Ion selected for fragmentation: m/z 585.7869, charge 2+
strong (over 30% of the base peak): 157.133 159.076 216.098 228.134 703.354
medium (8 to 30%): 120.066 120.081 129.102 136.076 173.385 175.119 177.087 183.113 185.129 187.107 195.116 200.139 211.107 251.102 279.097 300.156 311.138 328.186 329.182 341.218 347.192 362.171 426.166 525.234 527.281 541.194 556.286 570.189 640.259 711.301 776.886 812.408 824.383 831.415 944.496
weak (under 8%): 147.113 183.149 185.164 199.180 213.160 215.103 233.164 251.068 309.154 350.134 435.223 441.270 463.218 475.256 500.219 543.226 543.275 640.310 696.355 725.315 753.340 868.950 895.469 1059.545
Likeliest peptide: LADYFDVIGGT - near certain, 99%
Mods: none | Elemental formula: C54H79N11O18 | Monoisotopic mass: 1169.5605 Da | Precursor error: -1.0 ppm | Intensity explained: 62% | Cleavages seen: 7 of 10 | Measured neutral mass: 1169.559 Da | Order taken from the database: L1-A2, F5-D6, I8-G9
Assigned peaks:
- y3-H2O, 216.098
- y2-H2O, 159.076
- internal IGG, 228.134
- a2, 157.133
- immonium Y, 136.076
- b2, 185.129
- b3, 300.156
- immonium F, 120.081
- y4-H2O, 329.182
- y1, 120.066
- internal DYFD, 541.194
- internal DYF, 426.166
- y2, 177.087
- b7, 824.383
- internal YFDV, 525.234
- internal DY, 279.097
- internal DY-CO, 251.102
- y4, 347.192
- internal DV-CO, 187.107
- internal DVI, 328.186
- internal YF, 311.138
- internal FDV, 362.171
- internal FDVI, 475.256
- a4, 435.223
- b6, 725.315
- internal VI-CO, 185.164
- y6-H2O, 543.275
- internal DV, 215.103
- b4, 463.218
- internal VI, 213.160
- internal ADY, 350.134

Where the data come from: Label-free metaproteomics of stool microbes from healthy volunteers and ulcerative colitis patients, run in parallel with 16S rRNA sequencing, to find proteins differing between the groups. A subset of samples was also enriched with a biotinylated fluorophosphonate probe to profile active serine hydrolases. The sample: organism: human gut microbiota; material: fecal microbes (stool). The proteins had been digested by trypsin. Precursors were fragmented using HCD; instrument: Orbitrap Fusion.